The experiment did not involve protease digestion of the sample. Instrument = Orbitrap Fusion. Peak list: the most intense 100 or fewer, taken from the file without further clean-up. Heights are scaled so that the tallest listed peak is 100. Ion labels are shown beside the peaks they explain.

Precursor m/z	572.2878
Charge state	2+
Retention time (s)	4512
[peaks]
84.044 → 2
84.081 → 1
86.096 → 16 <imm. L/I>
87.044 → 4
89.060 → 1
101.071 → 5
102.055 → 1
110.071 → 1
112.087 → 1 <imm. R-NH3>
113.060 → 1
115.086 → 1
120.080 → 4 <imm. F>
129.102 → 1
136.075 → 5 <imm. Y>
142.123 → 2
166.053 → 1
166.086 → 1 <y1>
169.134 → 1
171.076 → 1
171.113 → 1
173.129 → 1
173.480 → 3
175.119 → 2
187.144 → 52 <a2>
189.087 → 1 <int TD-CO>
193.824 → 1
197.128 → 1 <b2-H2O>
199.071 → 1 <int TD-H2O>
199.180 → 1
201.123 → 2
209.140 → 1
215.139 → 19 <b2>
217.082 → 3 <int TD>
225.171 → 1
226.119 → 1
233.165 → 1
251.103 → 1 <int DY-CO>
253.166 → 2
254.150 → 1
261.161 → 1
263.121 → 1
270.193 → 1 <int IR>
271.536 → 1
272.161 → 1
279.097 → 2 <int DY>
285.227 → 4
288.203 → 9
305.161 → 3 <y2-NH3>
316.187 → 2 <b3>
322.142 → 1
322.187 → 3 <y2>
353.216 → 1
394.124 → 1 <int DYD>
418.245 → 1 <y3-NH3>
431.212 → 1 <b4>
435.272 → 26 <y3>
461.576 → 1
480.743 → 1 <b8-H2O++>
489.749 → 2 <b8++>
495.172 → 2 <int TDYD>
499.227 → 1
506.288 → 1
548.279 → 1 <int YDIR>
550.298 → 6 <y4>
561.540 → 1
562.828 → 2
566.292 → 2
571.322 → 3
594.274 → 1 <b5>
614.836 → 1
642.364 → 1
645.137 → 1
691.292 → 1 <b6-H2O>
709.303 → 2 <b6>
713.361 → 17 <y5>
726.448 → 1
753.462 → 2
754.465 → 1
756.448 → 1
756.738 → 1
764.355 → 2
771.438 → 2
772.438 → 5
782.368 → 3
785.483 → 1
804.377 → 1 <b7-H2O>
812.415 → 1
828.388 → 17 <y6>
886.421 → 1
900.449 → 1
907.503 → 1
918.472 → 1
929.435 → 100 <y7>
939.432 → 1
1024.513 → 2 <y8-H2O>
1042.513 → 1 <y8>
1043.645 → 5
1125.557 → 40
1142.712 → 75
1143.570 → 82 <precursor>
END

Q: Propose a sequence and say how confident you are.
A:
#1 TLTDYDIRF (99%)

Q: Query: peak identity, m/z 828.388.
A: m/z 828.388, ion y6, the last 6 residues (DYDIRF), charge 1+.

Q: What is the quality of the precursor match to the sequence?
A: Calculated m/z: 572.2877; error: +0.2 ppm.

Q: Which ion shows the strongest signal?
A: The signal at m/z 929.435 corresponds to y7, namely the last 7 residues (TDYDIRF), charge 1+.